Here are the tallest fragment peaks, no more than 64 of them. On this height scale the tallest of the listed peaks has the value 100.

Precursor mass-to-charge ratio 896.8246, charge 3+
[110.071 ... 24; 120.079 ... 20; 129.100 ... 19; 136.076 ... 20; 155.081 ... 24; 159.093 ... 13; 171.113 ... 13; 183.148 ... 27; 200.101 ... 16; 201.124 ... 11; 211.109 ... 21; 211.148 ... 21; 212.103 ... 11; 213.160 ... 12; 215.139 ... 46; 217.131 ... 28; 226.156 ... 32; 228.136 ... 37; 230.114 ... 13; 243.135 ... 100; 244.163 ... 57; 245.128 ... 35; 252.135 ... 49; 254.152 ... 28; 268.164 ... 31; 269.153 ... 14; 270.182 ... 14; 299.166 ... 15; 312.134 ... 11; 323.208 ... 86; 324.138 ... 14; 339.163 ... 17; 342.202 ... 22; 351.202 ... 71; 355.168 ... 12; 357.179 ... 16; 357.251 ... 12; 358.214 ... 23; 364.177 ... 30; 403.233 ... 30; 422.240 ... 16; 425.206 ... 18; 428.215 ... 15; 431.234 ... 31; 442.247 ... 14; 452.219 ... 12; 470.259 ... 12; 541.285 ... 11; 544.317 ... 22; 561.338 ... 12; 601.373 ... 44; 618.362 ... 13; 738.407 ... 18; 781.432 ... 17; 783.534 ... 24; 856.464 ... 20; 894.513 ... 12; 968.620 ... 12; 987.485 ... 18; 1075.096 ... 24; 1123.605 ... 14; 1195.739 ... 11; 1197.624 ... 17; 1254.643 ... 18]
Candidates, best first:
1. IEVQAPPGVPIGYITQTWHPFLPK | 90%
Modified residues: none | Chemical formula: C130H194N30O32 | Calculated monoisotopic mass: 2687.4475 Da | Error: +1.6 ppm | Share of listed intensity explained: 46% | Bond coverage: 7 of 23 | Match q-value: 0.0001 | Neutral mass: 2687.452 Da
Annotation: 244.163 -> y(2), 357.251 -> y(3), 601.373 -> y(5), 1254.643 -> y(10), 243.135 -> b(2), 342.202 -> b(3), 470.259 -> b(4), 226.156 -> y(2)-H2O, 215.139 -> a(2), 252.135 -> int PPG, 254.152 -> int PGV, 268.164 -> int PIG, 339.163 -> int EVQ-H2O, 351.202 -> int PPGV, 357.179 -> int EVQ, 358.214 -> int PFL, 428.215 -> int EVQA, 544.317 -> int PIGYI, 561.338 -> int PPGVPI, 110.071 -> imm H, 120.079 -> imm F, 136.076 -> imm Y, 159.093 -> imm W

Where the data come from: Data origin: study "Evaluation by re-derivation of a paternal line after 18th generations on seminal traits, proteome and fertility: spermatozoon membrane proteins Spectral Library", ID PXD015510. Material from Oryctolagus cuniculus cuniculus was analysed. Pooled sperm membrane protein extracts resolved by 1D SDS-PAGE, 5 gel slices in-gel trypsin digested; nanoLC C18 30-min gradient on TripleTOF 5600, data-dependent acquisition for SWATH spectral library. Proteins were cut into peptides with trypsin. Spectra were acquired on TripleTOF 5600.